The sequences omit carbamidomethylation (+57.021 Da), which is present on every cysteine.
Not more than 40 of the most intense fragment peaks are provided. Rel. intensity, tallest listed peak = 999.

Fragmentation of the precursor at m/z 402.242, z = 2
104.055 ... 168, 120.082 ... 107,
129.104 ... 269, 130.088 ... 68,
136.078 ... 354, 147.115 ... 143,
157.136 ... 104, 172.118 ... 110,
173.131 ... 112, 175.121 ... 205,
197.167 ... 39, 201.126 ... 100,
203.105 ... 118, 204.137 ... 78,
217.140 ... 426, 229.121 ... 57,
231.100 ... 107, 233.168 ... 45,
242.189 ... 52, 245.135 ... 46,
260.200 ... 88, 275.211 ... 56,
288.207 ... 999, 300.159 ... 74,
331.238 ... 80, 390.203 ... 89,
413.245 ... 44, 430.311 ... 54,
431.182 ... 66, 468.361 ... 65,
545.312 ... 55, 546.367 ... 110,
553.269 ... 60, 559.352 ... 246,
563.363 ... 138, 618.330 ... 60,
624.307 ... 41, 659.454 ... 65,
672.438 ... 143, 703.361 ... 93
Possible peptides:
* MIEVALK (prob. 0.99)
Modifications: none
Molecular formula: C36H66N8O10S
Share of listed intensity explained: 36%
From protein: Beta-glucosidase (CKN69_04220, A0A4R9CJ32)
Position in protein: 291-297
Protein's organism: Carnobacterium divergens
Neutral mass: 802.469 Da
Annotation:
y1: 147.115
y2: 260.200
y3: 331.238
y4: 430.311
y5: 559.352
y6: 672.438
b2: 245.135
y1-H2O: 129.104
y1-NH3: 130.088
y2-H2O: 242.189
a2: 217.140
int EVA: 300.159
int IEVA: 413.245
imm M: 104.055

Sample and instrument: Sample details: material: bacterial cells; medium: meat simulation medium; time: exponential growth phase. Peptides were generated by digestion with trypsin. The spectra come from Q Exactive HF-X, and fragmentation was by HCD.